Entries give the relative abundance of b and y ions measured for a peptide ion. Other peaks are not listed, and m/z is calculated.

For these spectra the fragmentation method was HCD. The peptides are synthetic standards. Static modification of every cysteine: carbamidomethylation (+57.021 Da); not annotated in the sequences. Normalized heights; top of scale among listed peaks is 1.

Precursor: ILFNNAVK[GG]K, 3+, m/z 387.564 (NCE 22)
#1 147.113 <0.190> [y1]
#2 227.175 <0.630> [b2]
#3 280.182 <0.060> [y4^2]
#4 374.244 <0.060> [b3]
#5 389.251 <0.690> [y2]
#6 394.225 <0.080> [y6^2]
#7 467.759 <0.940> [y7^2]
#8 488.319 <1.000> [y3]
#9 524.301 <0.510> [y8^2]
#10 559.356 <0.330> [y4]
#11 602.330 <0.510> [b5]
#12 673.399 <0.520> [y5]
#13 787.442 <0.450> [y6]
#14 934.510 <0.070> [y7]

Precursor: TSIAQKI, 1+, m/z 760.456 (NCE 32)
#1 189.087 <0.290> [b2]
#2 260.197 <0.860> [y2]
#3 302.171 <0.760> [b3]
#4 373.208 <1.000> [b4]
#5 388.255 <0.340> [y3]
#6 459.293 <0.500> [y4]
#7 501.267 <0.330> [b5]
#8 572.377 <0.160> [y5]
#9 629.362 <0.200> [b6]

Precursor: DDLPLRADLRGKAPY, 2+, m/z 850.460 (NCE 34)
#1 231.061 <0.030> [b2]
#2 279.134 <0.280> [y2]
#3 344.145 <0.020> [b3]
#4 350.171 <0.040> [y3]
#5 441.198 <0.010> [b4]
#6 535.287 <0.010> [y5]
#7 583.320 <0.020> [b10^2]
#8 675.878 <0.040> [b12^2]
#9 678.891 <0.080> [y12^2]
#10 691.389 <0.010> [y6]
#11 710.383 <0.010> [b6]
#12 711.397 <0.060> [b13^2]
#13 735.433 <1.000> [y13^2]
#14 781.420 <0.030> [b7]
#15 792.946 <0.210> [y14^2]
#16 804.473 <0.270> [y7]
#17 896.447 <0.180> [b8]
#18 919.500 <0.020> [y8]
#19 990.537 <0.060> [y9]
#20 1222.654 <0.020> [b11]

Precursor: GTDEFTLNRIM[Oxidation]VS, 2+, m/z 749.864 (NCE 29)
#1 159.076 <0.092> [b2]
#2 205.118 <0.197> [y2]
#3 274.103 <0.197> [b3]
#4 352.154 <0.290> [y3]
#5 403.146 <0.290> [b4]
#6 465.238 <0.066> [y4]
#7 517.749 <0.079> [b9^2]
#8 550.214 <0.145> [b5]
#9 574.291 <0.053> [b10^2]
#10 621.339 <0.224> [y5]
#11 647.808 <0.171> [b11^2]
#12 651.262 <0.066> [b6]
#13 697.343 <0.039> [b12^2]
#14 735.382 <0.631> [y6]
#15 764.346 <0.039> [b7]
#16 848.466 <0.566> [y7]
#17 949.514 <1.000> [y8]
#18 1034.490 <0.342> [b9]
#19 1096.582 <0.526> [y9]
#20 1147.574 <0.329> [b10]
#21 1225.625 <0.092> [y10]
#22 1294.610 <0.197> [b11]
#23 1340.651 <0.066> [y11]

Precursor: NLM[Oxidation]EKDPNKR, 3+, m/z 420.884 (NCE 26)
#1 175.119 <0.140> [y1]
#2 228.134 <0.070> [b2]
#3 257.658 <1.000> [y4^2]
#4 303.214 <0.060> [y2]
#5 375.170 <0.020> [b3]
#6 379.219 <0.110> [y6^2]
#7 417.257 <0.120> [y3]
#8 443.741 <0.120> [y7^2]
#9 514.310 <0.320> [y4]
#10 517.258 <0.700> [y8^2]
#11 573.800 <0.210> [y9^2]
#12 629.337 <0.080> [y5]
#13 747.334 <0.130> [b6]

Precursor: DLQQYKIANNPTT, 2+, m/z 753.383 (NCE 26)
#1 120.066 <0.010> [y1]
#2 221.113 <0.050> [y2]
#3 229.118 <0.160> [b2]
#4 318.166 <1.000> [y3]
#5 357.177 <0.190> [b3]
#6 432.209 <0.140> [y4]
#7 480.761 <0.030> [b8^2]
#8 485.235 <0.180> [b4]
#9 537.783 <0.030> [b9^2]
#10 546.252 <0.060> [y5]
#11 594.804 <0.210> [b10^2]
#12 617.289 <0.060> [y6]
#13 639.328 <0.050> [y11^2]
#14 643.330 <0.050> [b11^2]
#15 648.299 <0.200> [b5]
#16 693.854 <0.090> [b12^2]
#17 695.870 <0.010> [y12^2]
#18 730.373 <0.060> [y7]
#19 776.394 <0.030> [b6]
#20 858.468 <0.140> [y8]
#21 889.478 <0.170> [b7]
#22 960.515 <0.160> [b8]
#23 1021.531 <0.130> [y9]
#24 1074.558 <0.120> [b9]
#25 1149.590 <0.100> [y10]
#26 1188.601 <0.340> [b10]

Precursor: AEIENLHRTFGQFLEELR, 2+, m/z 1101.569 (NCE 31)
#1 175.119 <0.600> [y1]
#2 288.203 <1.000> [y2]
#3 417.246 <0.400> [y3]
#4 880.466 <0.600> [y14^2]
#5 1001.529 <0.600> [y16^2]
#6 1239.637 <0.200> [y10]

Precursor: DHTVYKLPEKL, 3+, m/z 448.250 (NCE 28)
#1 132.102 <0.120> [y1]
#2 243.650 <0.240> [y4^2]
#3 253.093 <0.470> [b2]
#4 260.197 <0.290> [y2]
#5 300.192 <0.100> [y5^2]
#6 354.141 <0.160> [b3]
#7 364.239 <0.030> [y6^2]
#8 372.687 <0.030> [b6^2]
#9 389.239 <0.060> [y3]
#10 429.229 <0.260> [b7^2]
#11 445.771 <0.030> [y7^2]
#12 453.209 <0.270> [b4]
#13 477.756 <0.010> [b8^2]
#14 486.292 <1.000> [y4]
#15 495.305 <0.020> [y8^2]
#16 542.277 <0.040> [b9^2]
#17 545.829 <0.090> [y9^2]
#18 599.376 <0.160> [y5]
#19 606.325 <0.080> [b10^2]
#20 616.273 <0.220> [b5]
#21 727.471 <0.030> [y6]
#22 744.367 <0.090> [b6]
#23 857.452 <0.030> [b7]
#24 890.535 <0.040> [y7]

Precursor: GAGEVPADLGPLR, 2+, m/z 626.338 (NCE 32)
#1 129.066 <0.030> [b2]
#2 175.119 <0.020> [y1]
#3 186.087 <0.050> [b3]
#4 315.130 <0.160> [b4]
#5 385.256 <0.010> [y3]
#6 414.198 <0.050> [b5]
#7 419.743 <0.160> [y8^2]
#8 442.277 <0.040> [y4]
#9 469.277 <0.020> [y9^2]
#10 555.361 <0.170> [y5]
#11 670.388 <0.050> [y6]
#12 741.425 <0.040> [y7]
#13 838.478 <1.000> [y8]
#14 937.547 <0.110> [y9]
#15 1066.589 <0.010> [y10]
#16 1123.611 <0.010> [y11]

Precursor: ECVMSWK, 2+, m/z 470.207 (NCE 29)
#1 147.113 <0.280> [y1]
#2 290.081 <0.160> [b2]
#3 325.670 <0.030> [y5^2]
#4 333.192 <0.340> [y2]
#5 389.149 <0.030> [b3]
#6 405.685 <0.040> [y6^2]
#7 420.224 <0.850> [y3]
#8 551.265 <1.000> [y4]
#9 650.333 <0.730> [y5]
#10 810.364 <0.080> [y6]

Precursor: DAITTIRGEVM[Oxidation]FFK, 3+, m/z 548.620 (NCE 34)
#1 147.113 <0.190> [y1]
#2 187.071 <0.310> [b2]
#3 294.181 <0.160> [y2]
#4 300.155 <0.070> [b3]
#5 401.203 <0.020> [b4]
#6 515.263 <0.010> [y8^2]
#7 571.805 <0.060> [y9^2]
#8 588.285 <0.010> [y4]
#9 622.329 <0.260> [y10^2]
#10 672.853 <1.000> [y11^2]
#11 687.353 <0.020> [y5]
#12 729.395 <0.390> [y12^2]
#13 764.913 <0.020> [y13^2]
#14 771.436 <0.010> [b7]
#15 873.417 <0.010> [y7]

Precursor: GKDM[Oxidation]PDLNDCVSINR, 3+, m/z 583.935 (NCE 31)
#1 175.119 <0.070> [y1]
#2 186.124 <0.030> [b2]
#3 289.162 <0.090> [y2]
#4 301.151 <0.020> [b3]
#5 330.637 <0.030> [b6^2]
#6 374.692 <0.010> [y6^2]
#7 387.179 <0.020> [b7^2]
#8 402.246 <0.100> [y3]
#9 444.200 <0.020> [b8^2]
#10 448.186 <0.120> [b4]
#11 489.278 <1.000> [y4]
#12 501.713 <0.070> [b9^2]
#13 545.239 <0.020> [b5]
#14 581.729 <0.010> [b10^2]
#15 588.346 <0.360> [y5]
#16 660.266 <0.100> [b6]
#17 748.377 <0.170> [y6]
#18 773.350 <0.090> [b7]
#19 863.404 <0.130> [y7]
#20 887.393 <0.040> [b8]
#21 977.447 <0.030> [y8]
#22 1002.420 <0.070> [b9]
#23 1162.450 <0.030> [b10]

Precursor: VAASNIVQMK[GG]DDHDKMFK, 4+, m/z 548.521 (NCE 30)
#1 147.113 <0.130> [y1]
#2 171.113 <0.430> [b2]
#3 242.150 <0.070> [b3]
#4 294.181 <0.180> [y2]
#5 403.205 <0.040> [y6^2]
#6 425.222 <0.180> [y3]
#7 443.225 <0.170> [b5]
#8 460.718 <0.050> [y7^2]
#9 553.317 <0.090> [y4]
#10 556.309 <0.270> [b6]
#11 639.301 <0.130> [y9^2]
#12 650.645 <0.050> [y15^3]
#13 668.344 <0.070> [y5]
#14 674.324 <0.050> [y16^3]
#15 704.821 <0.390> [y10^2]
#16 768.850 <0.510> [y11^2]
#17 805.403 <0.100> [y6]
#18 818.385 <1.000> [y12^2]
#19 819.881 <0.180> [b14^2]
#20 874.927 <0.270> [y13^2]
#21 920.429 <0.040> [y7]
#22 931.948 <0.210> [y14^2]
#23 975.464 <0.250> [y15^2]
#24 1035.456 <0.080> [y8]
#25 1277.594 <0.050> [y9]

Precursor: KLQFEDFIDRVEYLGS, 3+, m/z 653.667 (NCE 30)
#1 106.050 <0.310> [y1]
#2 163.071 <0.410> [y2]
#3 242.186 <0.030> [b2]
#4 276.155 <0.040> [y3]
#5 370.245 <0.040> [b3]
#6 439.219 <0.030> [y4]
#7 517.313 <0.010> [b4]
#8 646.356 <0.020> [b5]
#9 646.835 <0.060> [b10^2]
#10 696.370 <0.070> [b11^2]
#11 721.844 <0.020> [y12^2]
#12 760.891 <0.660> [b12^2]
#13 761.383 <0.550> [b6]
#14 842.422 <1.000> [b13^2]
#15 898.965 <0.540> [b14^2]
#16 908.451 <0.050> [b7]
#17 927.475 <0.170> [b15^2]
#18 938.458 <0.040> [y8]
#19 1021.535 <0.010> [b8]